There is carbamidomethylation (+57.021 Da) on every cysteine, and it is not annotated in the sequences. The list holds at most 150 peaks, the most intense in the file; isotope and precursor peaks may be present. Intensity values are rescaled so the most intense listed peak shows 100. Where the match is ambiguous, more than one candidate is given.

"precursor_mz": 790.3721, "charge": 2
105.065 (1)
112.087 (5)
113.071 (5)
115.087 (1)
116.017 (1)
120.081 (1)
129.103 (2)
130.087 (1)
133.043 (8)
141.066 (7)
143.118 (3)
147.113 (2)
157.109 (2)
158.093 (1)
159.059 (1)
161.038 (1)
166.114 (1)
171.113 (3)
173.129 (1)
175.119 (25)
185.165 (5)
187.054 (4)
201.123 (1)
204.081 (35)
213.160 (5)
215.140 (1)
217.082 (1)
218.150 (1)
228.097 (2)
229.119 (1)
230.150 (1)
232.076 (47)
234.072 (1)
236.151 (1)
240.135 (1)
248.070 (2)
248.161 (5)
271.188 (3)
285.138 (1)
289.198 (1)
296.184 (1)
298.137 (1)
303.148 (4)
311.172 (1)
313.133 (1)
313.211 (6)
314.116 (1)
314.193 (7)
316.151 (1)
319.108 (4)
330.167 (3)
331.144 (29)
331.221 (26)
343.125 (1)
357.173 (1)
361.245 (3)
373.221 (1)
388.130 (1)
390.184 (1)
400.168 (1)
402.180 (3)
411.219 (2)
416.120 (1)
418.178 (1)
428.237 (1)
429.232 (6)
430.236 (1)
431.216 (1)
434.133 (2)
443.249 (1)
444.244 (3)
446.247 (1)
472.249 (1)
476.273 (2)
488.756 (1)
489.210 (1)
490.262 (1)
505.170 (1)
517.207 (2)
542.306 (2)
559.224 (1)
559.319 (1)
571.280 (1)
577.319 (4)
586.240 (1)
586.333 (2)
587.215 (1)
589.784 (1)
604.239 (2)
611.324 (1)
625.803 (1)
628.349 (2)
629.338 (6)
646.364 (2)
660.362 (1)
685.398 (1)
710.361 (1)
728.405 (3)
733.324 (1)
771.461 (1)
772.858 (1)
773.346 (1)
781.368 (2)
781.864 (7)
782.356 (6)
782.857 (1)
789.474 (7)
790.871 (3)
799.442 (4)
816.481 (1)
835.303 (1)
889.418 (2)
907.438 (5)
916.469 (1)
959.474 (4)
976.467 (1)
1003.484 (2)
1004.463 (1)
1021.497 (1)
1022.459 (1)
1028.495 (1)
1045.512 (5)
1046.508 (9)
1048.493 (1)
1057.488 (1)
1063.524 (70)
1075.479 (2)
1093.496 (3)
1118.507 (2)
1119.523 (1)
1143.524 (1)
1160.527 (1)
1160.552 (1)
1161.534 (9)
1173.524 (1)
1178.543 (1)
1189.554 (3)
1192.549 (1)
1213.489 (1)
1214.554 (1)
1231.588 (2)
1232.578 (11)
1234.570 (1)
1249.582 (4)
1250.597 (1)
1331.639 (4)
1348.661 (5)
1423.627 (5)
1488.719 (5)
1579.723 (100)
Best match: CAVADSCAVSLDRR
Probability: 99%
Modified residues: only the fixed ones
Molecular formula: C61H106N22O23S2
Monoisotopic mass: 1578.7243 Da
Intensity explained: 75%
Bond coverage: 11 of 13
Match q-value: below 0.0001
Neutral mass: 1578.730 Da
Peaks accounted for: prec (1579.723); y9 (1063.524); b2 (232.076); a2 (204.081); b3 (331.144); y2 (331.221); y1 (175.119); y11-NH3 (1232.578); y10-NH3 (1161.534); y9-NH3 (1046.508); a1 (133.043); y2-NH3 (314.193); prec-NH3++ (781.864); y5-NH3 (629.338); y2-H2O (313.211); y9-H2O (1045.512); R-NH3 immonium (112.087); y12 (1348.661); y7-NH3 (799.442); a3 (303.148); y12-NH3 (1331.639); y11 (1249.582); internal SCA (319.108); y8-NH3 (959.474); y6-NH3 (728.405); internal AV (171.113); b4 (402.180); internal AV-CO (143.118); internal SC (248.070); internal ADSC (434.133); b6 (604.239); prec-H2O++ (781.368); y5 (646.364); b5 (517.207); y1-H2O (157.109); y5-H2O (628.349); y4-NH3 (542.306); y11-H2O (1231.588); internal SCAV (418.178); y1-NH3 (158.093); y10-H2O (1160.552); internal SLD (316.151); y13++ (710.361); y10++ (589.784); internal SL (201.123); y10 (1178.543); b3-H2O (313.133); y8++ (488.756); internal SLD-H2O (298.137); internal SL-CO (173.129); y3 (446.247); a5 (489.210); b8 (835.303); internal LD (229.119); y3-H2O (428.237); internal SLDR (472.249)

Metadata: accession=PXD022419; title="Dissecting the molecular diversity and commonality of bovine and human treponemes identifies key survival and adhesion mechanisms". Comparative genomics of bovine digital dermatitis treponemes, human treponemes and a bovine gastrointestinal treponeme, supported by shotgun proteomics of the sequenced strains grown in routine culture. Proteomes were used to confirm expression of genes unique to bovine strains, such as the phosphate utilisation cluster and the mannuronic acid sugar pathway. Conditions of this sample: material: cell pellet. The digesting enzyme was trypsin. Instrument: Q Exactive.